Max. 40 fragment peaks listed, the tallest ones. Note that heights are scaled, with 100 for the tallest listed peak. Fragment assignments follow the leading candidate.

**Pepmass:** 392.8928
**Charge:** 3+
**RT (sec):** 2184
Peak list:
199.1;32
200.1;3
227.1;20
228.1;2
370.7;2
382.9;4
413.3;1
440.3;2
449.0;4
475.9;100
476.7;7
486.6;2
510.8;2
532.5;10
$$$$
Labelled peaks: 382.9 (y7 2+), 440.3 (y8 2+), 475.9 (y9 2+), 532.5 (y10 2+), 227.1 (b2), 199.1 (a2)
Peptide matches:
* LIADAFDKVGK	90%
Calculated monoisotopic mass: 1175.6550 Da
Precursor mass error: +1.3 ppm
Bond coverage: 4 of 10
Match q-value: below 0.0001
Neutral mass: 1175.657 Da
Stretches of unproven order: A5-K11

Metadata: Taxonomy: Cutibacterium granulosum DSM 20700. Cleavage enzyme: trypsin. Mass spectrometer Orbitrap Fusion Lumos, fragmentation CID. The fragment scans are low resolution (about ±0.5 m/z).